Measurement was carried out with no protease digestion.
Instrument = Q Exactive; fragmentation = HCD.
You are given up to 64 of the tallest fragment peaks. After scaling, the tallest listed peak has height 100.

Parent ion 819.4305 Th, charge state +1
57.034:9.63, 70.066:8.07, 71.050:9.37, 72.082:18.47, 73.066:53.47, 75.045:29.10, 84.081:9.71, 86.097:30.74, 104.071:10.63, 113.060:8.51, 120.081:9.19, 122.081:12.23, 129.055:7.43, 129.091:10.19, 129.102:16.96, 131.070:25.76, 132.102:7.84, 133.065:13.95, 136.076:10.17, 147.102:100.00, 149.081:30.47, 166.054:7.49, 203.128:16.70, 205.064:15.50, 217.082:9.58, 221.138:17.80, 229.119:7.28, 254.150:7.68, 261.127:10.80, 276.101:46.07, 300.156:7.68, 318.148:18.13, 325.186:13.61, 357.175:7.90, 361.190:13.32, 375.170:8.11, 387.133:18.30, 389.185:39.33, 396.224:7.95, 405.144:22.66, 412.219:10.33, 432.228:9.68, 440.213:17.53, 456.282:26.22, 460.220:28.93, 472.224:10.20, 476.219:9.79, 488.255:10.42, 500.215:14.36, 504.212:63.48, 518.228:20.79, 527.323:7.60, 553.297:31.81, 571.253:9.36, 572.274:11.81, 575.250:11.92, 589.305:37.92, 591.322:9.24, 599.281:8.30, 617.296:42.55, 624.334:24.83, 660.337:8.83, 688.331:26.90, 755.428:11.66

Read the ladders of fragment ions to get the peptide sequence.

Precursor m/z = 819.4305, charge = 1+, neutral mass = 818.423 Da.

Here is the b series, read from the N-terminus and starting from a proton (1.007):
b2 229.119: +228.112 = a gap that may be D + L/I, or E + V, or M + P (this step gives no order)
b3 300.156: +71.037 = A
b4 357.175: +57.019 = G
b5 504.212: +147.037 = M(+15.99)
b6 617.296: +113.084 = L/I
b7 688.331: +71.035 = A
From the final b ion to the full peptide (MH+, water subtracted): 113.09 = L/I

Sequence with mass gaps: [228.112 Da]AGM[Oxidation]LAL. L is written for L/I.

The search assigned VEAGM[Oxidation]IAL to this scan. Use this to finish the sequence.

Gap 228.112 -> VE (228.111)
Its calculated mass is 818.421 Da, and the precursor gives 818.423.

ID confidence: secure, 98%
Identified fragments: 132.102 -> y1 | 591.322 -> y6 | 229.119 -> b2 | 300.156 -> b3 | 357.175 -> b4 | 504.212 -> b5 | 617.296 -> b6 | 688.331 -> b7 | 456.282 -> y5-CH4SO | 527.323 -> y6-CH4SO | 440.213 -> b5-CH4SO | 553.297 -> b6-CH4SO | 599.281 -> b6-H2O | 624.334 -> b7-CH4SO | 476.219 -> a5 | 589.305 -> a6 | 660.337 -> a7 | 755.428 -> prec-CH4SO | 72.082 -> Imm-V | 86.097 -> Imm-L/I